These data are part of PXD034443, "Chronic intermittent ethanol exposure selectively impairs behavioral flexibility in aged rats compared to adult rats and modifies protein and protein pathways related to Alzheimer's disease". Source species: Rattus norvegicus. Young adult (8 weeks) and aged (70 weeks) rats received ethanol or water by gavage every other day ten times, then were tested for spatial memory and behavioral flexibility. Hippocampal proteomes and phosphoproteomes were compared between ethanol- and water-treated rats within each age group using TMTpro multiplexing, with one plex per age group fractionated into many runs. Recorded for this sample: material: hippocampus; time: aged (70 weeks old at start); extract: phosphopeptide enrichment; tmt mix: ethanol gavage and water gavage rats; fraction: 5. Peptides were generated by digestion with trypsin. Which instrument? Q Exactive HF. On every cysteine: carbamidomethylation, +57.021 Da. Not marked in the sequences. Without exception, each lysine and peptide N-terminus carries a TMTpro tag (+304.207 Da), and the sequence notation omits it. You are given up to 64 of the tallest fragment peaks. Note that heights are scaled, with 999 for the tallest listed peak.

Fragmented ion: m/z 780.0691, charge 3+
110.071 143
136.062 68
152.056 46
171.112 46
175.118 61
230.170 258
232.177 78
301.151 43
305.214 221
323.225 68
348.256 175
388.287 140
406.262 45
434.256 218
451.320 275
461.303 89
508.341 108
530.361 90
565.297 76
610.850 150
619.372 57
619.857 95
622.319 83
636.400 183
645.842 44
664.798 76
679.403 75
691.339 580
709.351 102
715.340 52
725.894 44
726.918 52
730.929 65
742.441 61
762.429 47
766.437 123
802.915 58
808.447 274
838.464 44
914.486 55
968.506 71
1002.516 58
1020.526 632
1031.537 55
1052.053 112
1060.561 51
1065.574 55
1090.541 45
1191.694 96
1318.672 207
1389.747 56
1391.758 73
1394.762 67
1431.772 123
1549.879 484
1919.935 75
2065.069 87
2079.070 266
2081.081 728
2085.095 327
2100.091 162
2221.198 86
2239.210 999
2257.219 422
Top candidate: EMGS[Phospho]PKPDGDQGK - firm, 99%
PTMs: phosphorylation on S4
Formula: C78[13C]21H164N19[15N]6O34PS
Calculated mass: 2337.1857 Da
Bond coverage: 10 of 12
Protein: Glutamate-rich 3 (Erich3, A0A8I6G9B4)
Taxon: Rattus norvegicus
Neutral mass: 2337.185 Da
Residues the ladder does not order: P7-D8, G9-D10
Labelled peaks: {"y1": 451.320, "y2": 508.341, "y3": 636.400, "y5": 808.447, "y7": 1020.526, "y8^2": 726.918, "y9": 1549.879, "b1": 434.256, "b2": 565.297, "b3": 622.319, "b6": 1318.672, "y3-17": 619.372, "y7-18": 1002.516, "y9-18^2": 766.437, "y11-98^2": 838.464, "b4-98": 691.339, "b6-98^2": 610.850, "b10-98^2": 802.915, "a1": 406.262, "internal PKPD": 742.441, "internal PKPDGD": 914.486, "whole tag": 305.214}